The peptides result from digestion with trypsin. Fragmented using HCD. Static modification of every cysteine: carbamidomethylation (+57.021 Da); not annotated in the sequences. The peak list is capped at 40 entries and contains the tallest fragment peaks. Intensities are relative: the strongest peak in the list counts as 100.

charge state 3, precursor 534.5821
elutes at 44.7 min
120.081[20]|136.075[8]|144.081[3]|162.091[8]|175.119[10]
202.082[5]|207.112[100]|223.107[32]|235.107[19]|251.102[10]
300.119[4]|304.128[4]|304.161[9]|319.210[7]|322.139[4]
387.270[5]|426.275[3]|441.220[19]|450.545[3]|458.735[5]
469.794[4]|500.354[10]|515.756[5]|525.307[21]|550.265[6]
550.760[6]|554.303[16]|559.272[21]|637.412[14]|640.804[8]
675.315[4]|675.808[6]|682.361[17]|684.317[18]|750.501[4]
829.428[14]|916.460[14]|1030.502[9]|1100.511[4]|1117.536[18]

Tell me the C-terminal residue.
R, arginine.

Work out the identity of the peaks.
{"y1 +R": 175.119, "y2 +E": 304.161, "y3 +H": 441.220, "y4 +L": 554.303, "y5 +Q": 682.361, "y6 +F": 829.428, "y7 +S": 916.460, "y7²⁺": 458.735, "y8 +N": 1030.502, "y8²⁺": 515.756, "y9 +S": 1117.536, "y9²⁺": 559.272, "y10²⁺ +Y": 640.804, "y11²⁺ +S": 684.317, "b2 +SF": 235.107, "b3 +S": 322.139, "y9-NH3": 1100.511, "y9-H2O²⁺": 550.265, "y9-NH3²⁺": 550.760, "y11-H2O²⁺": 675.315, "y11-NH3²⁺": 675.808, "b3-H2O": 304.128, "a2": 207.112, "int. SN": 202.082, "int. SY-CO": 223.107, "int. SY": 251.102, "F immonium": 120.081, "Y immonium": 136.075}

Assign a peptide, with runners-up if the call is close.
SFSYSNSFQLHER
Confidence: secure, 99%
Could also be: none

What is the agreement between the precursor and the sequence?
That is an error of -1.6 ppm, since the calculated m/z is 534.5829.